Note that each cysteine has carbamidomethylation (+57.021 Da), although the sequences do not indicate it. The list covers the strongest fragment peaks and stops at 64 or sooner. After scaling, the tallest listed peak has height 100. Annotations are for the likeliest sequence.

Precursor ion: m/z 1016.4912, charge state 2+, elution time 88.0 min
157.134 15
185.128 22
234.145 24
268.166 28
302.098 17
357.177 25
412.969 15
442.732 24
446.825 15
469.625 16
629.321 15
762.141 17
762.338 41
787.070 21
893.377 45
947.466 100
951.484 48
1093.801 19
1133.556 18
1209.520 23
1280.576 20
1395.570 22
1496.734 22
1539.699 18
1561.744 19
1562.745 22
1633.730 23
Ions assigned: 234.145 y2 +SK, 947.466 y9, 1133.556 y10 +W, 1633.730 y14, 185.128 b2 +LA, 268.166 b3-H2O, 157.134 a2
Putative peptide: LATIEDQQWPADESTLSK
Confidence: fairly high
Modified residues: none; Theoretical neutral mass: 2030.9797 Da; Matched intensity: 33%; Backbone bonds with an ion: 5 of 17; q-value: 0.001; Neutral mass: 2030.968 Da

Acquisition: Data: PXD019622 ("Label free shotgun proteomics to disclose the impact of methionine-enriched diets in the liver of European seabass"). Species of origin: Dicentrarchus labrax. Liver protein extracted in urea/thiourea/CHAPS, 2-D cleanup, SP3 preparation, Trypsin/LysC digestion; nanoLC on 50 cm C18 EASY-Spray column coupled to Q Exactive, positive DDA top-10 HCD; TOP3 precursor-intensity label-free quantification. Recorded for this sample: material: liver; time: 85 days of feeding. Proteins were digested with trypsin. Measurements were performed with Q Exactive as the instrument.